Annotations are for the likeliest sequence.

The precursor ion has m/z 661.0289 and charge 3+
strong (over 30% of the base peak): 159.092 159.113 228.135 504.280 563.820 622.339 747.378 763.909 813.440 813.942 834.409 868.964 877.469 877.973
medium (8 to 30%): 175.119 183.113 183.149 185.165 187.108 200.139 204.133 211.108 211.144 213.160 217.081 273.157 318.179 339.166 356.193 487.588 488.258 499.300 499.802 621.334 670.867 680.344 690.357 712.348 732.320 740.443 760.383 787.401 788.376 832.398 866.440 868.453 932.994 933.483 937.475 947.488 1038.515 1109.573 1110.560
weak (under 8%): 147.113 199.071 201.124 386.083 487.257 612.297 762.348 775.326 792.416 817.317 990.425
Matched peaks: 159.092: immonium W | 175.119: y1+ | 200.139: a2+ | 211.108: b2-NH3+ | 228.135: b2+ | 339.166: b3-NH3+ | 356.193: b3+ | 499.300: y9++ | 499.802: y9++ isotope | 563.820: y10++ | 621.334: y11++ | 670.867: y12++ | 740.443: y7+ | 763.909: y13++ | 813.440: y14++ | 813.942: y14++ isotope | 868.964: y15-NH3++ | 877.469: y15++ | 877.973: y15++ isotope | 932.994: y16-NH3++
Proposed peptide: VQQVWVDETRPLLQGGR (99%)
Modifications: none
Elemental formula: C87H141N27O26
Error: +5.4 ppm
Backbone bonds with an ion: 9 of 16
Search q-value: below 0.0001

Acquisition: Protease: trypsin. The measurements used Q Exactive HF as the mass spectrometer and HCD for fragmentation.